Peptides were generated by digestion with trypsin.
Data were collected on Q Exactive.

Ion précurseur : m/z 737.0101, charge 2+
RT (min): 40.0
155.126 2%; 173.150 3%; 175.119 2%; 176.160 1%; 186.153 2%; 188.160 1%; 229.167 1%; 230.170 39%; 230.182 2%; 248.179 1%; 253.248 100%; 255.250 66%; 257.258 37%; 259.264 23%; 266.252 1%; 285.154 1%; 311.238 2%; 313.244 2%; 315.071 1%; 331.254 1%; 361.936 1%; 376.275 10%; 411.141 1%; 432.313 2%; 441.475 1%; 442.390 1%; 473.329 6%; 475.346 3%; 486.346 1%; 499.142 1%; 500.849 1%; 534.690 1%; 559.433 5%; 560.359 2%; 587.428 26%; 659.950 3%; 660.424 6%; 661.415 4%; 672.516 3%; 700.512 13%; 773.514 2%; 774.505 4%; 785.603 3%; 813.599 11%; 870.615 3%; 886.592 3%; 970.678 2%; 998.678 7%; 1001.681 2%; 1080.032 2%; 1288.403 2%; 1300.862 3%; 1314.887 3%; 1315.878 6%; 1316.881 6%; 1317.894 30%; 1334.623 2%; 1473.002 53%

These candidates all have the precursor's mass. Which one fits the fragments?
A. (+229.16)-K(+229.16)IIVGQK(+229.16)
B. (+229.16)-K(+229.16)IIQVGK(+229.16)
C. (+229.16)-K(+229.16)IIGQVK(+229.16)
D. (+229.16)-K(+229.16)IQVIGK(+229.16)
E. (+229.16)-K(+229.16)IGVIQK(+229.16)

C

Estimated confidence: 99%
Ion assignments: y(1) 376.275, y(2) 475.346, y(4) 660.424, y(5) 773.514, y(6) 886.592, b(1) 587.428, b(2) 700.512, b(3) 813.599, b(4) 870.615, b(5) 998.678, a(1) 559.433, a(2) 672.516, a(3) 785.603, a(5) 970.678, cleaved tag 230.170